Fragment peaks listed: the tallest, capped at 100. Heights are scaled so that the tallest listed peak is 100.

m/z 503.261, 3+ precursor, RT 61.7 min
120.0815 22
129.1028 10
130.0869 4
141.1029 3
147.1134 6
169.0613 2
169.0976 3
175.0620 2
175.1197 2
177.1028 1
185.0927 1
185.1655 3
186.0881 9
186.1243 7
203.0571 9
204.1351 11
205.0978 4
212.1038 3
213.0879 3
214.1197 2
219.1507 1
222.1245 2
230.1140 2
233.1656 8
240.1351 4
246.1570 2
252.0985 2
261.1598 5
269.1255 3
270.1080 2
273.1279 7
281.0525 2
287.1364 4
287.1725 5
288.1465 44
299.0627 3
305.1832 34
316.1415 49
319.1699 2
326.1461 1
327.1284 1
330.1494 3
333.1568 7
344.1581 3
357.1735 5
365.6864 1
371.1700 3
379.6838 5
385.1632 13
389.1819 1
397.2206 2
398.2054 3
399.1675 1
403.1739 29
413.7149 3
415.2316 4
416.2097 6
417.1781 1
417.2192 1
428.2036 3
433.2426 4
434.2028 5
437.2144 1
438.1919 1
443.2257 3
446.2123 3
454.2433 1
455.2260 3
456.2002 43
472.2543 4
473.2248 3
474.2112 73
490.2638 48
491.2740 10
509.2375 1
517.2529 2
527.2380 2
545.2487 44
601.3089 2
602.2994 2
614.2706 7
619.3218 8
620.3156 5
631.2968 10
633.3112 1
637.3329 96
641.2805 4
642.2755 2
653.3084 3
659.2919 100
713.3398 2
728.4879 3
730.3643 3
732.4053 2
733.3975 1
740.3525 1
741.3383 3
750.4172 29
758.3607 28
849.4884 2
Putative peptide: (ac)-C(cam)LSAANVIFGQTGK (firm, 99%)
Modified residues: acetylation on the N-terminus and carbamidomethylation on C1 | Calculated mass: 1506.7501 Da | Backbone bonds with an ion: 8 of 13 | Protein: KIF-binding protein (KIFBP, Q96EK5) | Protein positions: 272-285 | Stretches of unproven order: C1-N6
Labelled peaks: {"immonium F": 120.0815, "y1-H2O+": 129.1028, "y1-NH3+": 130.0869, "y1+": 147.1134, "FG-CO internal": 177.1028, "AN internal": 186.0881, "y2-H2O+": 186.1243, "y2+": 204.1351, "FG internal": 205.0978, "QT-H2O internal": 212.1038, "NV internal": 214.1197, "QT internal": 230.1140, "IF-CO internal": 233.1656, "IF internal": 261.1598, "GQT-H2O internal": 269.1255, "GQT internal": 287.1364, "y3-H2O+": 287.1725, "y3+": 305.1832, "y6++": 319.1699, "FGQ internal": 333.1568, "SAAN internal": 344.1581, "y4-H2O+": 415.2316, "y4+": 433.2426, "FGQT internal": 434.2028, "y5-H2O+": 472.2543, "y5+": 490.2638, "y6-H2O+": 619.3218, "y6+": 637.3329, "b6-H2O+": 641.2805, "y7-H2O+": 732.4053, "y7-NH3+": 733.3975, "y7+": 750.4172, "b7+": 758.3607, "y8+": 849.4884}

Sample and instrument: The analysed material came from Homo sapiens. The experiment used HCD for fragmentation.